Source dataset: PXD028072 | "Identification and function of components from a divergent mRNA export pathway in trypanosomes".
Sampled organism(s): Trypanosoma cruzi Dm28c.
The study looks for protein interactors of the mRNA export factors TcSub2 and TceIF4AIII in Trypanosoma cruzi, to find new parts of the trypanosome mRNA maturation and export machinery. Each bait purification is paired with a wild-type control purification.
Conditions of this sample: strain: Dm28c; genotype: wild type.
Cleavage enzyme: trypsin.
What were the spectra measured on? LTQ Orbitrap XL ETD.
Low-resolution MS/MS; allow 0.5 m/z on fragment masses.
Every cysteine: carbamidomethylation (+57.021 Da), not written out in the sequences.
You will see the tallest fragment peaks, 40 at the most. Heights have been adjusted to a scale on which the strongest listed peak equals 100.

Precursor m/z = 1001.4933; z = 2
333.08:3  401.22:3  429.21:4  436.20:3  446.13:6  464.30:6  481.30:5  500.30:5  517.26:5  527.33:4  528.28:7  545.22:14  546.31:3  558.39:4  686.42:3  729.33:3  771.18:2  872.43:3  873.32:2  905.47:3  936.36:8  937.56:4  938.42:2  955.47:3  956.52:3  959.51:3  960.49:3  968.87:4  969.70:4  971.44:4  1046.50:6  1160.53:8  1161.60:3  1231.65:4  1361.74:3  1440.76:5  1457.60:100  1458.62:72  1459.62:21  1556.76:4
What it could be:
  ANM[Oxidation]LVPEANSSWQGNVIR, very high, 99%
Chemical formula: C85H136N26O28S; Error: -0.9 ppm; Share of listed intensity explained: 75%; Cleavages seen: 10 of 17; Source protein: dihydrolipoyllysine-residue acetyltransferase (TCDM_04768, V5BFP9)
Marked peaks:
  333.08 b3+
  429.21 b4-NH3+
  446.13 b4+
  517.26 a5+
  527.33 b5-H2O+
  528.28 b5-NH3+
  545.22 b5+
  546.31 b5+ 13C
  558.39 y5+
  686.42 y6+
  729.33 y13++
  872.43 y7+
  873.32 y7+ 13C
  959.51 y8+
  1046.50 y9+
  1160.53 y10+
  1161.60 y10+ 13C
  1231.65 y11+
  1457.60 y13+
  1458.62 y13+ 13C
  1556.76 y14+